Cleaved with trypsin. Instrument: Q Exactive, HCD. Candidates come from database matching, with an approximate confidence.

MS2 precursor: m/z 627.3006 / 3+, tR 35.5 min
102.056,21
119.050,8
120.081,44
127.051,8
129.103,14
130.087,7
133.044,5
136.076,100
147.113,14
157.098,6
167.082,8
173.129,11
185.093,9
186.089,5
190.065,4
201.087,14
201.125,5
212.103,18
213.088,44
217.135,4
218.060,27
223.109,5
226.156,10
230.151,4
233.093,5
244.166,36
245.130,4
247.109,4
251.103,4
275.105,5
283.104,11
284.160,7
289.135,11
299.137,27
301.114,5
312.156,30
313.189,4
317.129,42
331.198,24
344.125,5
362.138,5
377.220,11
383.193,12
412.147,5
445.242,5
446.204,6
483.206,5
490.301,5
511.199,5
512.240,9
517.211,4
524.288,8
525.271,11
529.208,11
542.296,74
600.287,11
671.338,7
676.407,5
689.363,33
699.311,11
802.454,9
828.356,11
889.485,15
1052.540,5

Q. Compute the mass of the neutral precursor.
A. It is 1878.880 Da, since (m/z − 1.00728) × 3 gives that value.

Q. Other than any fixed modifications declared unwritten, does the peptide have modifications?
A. Yes - carbamidomethylation on C1.

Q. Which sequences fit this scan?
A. C(cam)GVPDVAEYSLFPNSPK, probability 0.99

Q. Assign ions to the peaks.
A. 102.056 is E immonium | 120.081 is F immonium | 129.103 is y1-H2O | 130.087 is y1-NH3 | 133.044 is a1 | 136.076 is Y immonium | 147.113 is y1 | 157.098 is y3-H2O++ | 167.082 is int(SP-H2O) | 173.129 is int(SL-CO) | 185.093 is int(SP) | 190.065 is a2 | 201.087 is int(AE) | 201.125 is int(SL) | 212.103 is int(PN) | 213.088 is int(PD) | 217.135 is int(FP-CO) | 218.060 is b2 | 223.109 is int(YS-CO) | 226.156 is y2-H2O | 233.093 is int(YS-H2O) | 244.166 is y2 | 245.130 is int(FP) | 251.103 is int(YS) | 289.135 is a3 | 299.137 is int(PNS) | 312.156 is int(VPD) | 313.189 is y3-H2O | 317.129 is b3 | 331.198 is y3 | 383.193 is int(PDVA) | 445.242 is y4 | 446.204 is int(FPNS) | 511.199 is b5-H2O | 512.240 is int(PDVAE) | 524.288 is y5-H2O | 525.271 is y5-NH3 | 529.208 is b5 | 542.296 is y5 | 689.363 is y6 | 699.311 is b7 | 802.454 is y7 | 828.356 is b8 | 889.485 is y8 | 1052.540 is y9

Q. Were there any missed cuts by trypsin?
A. It has none.